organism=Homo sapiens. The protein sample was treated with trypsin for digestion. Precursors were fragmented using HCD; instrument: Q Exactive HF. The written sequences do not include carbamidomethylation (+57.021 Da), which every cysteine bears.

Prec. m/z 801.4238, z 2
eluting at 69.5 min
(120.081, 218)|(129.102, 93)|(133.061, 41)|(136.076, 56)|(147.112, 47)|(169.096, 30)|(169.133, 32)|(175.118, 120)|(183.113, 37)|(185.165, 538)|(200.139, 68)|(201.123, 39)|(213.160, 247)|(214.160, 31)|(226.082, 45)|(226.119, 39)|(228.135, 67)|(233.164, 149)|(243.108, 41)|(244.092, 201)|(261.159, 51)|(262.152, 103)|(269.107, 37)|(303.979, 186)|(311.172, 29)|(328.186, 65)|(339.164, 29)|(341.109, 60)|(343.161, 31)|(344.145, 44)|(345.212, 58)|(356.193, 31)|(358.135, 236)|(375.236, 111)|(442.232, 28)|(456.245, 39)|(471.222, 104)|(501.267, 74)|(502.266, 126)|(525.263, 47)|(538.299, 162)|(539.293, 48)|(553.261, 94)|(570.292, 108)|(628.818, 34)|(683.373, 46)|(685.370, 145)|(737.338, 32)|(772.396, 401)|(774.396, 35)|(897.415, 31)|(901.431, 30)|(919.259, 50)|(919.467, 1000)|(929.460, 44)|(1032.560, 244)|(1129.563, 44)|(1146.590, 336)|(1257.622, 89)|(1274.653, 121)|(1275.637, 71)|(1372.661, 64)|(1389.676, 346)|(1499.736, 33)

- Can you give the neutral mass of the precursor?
  It is 1600.833 Da, since (m/z − 1.00728) × 2 gives that value.

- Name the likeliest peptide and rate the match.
  #1 LVDQNIFSFYLSR	confident

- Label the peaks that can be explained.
  120.08  imm(F)
136.08  imm(Y)
175.12  y1
183.11  internal-LS-18
185.17  a2
200.14  internal-NI-28
201.12  internal-LS
213.16  b2
228.14  internal-NI
233.16  internal-IF-28
243.11  internal-QN
244.09  internal-DQ
261.16  internal-IF
262.15  y2
328.19  b3
343.16  internal-VDQ
356.19  internal-QNI
358.14  internal-DQN
375.24  y3
456.25  b4
471.22  internal-DQNI
538.30  y4
553.26  b5-17
570.29  b5
628.82  y10-18^2
683.37  b6
685.37  y5
772.40  y6
919.47  y7
1032.56  y8
1129.56  y9-17
1146.59  y9
1257.62  y10-17
1274.65  y10
1372.66  y11-17
1389.68  y11

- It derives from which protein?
  Cathepsin D (CTSD, P07339), residues 223 to 235.

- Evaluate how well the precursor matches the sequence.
  Theoretical m/z 801.4197; mass error +5.1 ppm.

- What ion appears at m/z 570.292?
  The signal at m/z 570.292 corresponds to b5, namely the first 5 residues (LVDQN), charge 1+.